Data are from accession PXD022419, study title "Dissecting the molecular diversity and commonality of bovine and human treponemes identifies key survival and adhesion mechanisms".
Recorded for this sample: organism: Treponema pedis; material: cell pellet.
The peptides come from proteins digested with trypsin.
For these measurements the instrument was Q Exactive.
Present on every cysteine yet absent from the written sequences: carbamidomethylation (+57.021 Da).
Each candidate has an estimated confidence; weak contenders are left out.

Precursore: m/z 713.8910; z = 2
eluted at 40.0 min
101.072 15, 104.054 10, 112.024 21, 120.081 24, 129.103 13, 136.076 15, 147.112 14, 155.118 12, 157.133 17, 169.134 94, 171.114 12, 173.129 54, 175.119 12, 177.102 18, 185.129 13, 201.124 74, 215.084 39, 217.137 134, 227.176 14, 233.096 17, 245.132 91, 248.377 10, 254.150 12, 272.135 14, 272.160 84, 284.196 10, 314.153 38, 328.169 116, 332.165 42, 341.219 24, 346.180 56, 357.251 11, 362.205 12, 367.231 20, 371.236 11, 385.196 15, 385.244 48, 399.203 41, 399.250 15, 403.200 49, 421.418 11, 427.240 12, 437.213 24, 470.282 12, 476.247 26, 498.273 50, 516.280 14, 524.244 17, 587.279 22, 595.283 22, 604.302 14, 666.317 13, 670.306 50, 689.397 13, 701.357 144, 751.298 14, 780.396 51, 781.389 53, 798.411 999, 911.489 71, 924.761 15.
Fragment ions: 147.112: y1 +K | 362.205: y4 +SAG | 476.247: y5 +N | 604.302: y6 +Q | 701.357: y7 +P | 798.411: y8 +P | 911.489: y9 +I | 245.132: b2 +LM | 346.180: b3 +T | 516.280: b5 +VA | 129.103: y1-H2O | 587.279: y6-NH3 | 780.396: y8-H2O | 781.389: y8-NH3 | 328.169: b3-H2O | 427.240: b4-H2O | 498.273: b5-H2O | 217.137: a2 | 157.133: internal AI-CO | 171.114: internal VA | 173.129: internal TV-CO | 185.129: internal AI | 201.124: internal TV | 215.084: internal MT-H2O | 233.096: internal MT | 254.150: internal TVA-H2O | 272.160: internal TVA | 284.196: internal VAI | 314.153: internal MTV-H2O | 332.165: internal MTV | 385.244: internal TVAI | 403.200: internal MTVA | 437.213: internal PPQN | 524.244: internal PPQNS | 595.283: internal PPQNSA | 101.072: imm Q | 104.054: imm M
Sequence: LMTVAIPPQNSAGK
Conf.: 99%
Formula: C62H107N17O19S; Calculated mass: 1425.7650 Da; Explained intensity: 83%; Bond coverage: 9 of 13; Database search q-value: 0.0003; Residues the ladder does not order: L1-M2, V4-A5, S11-G13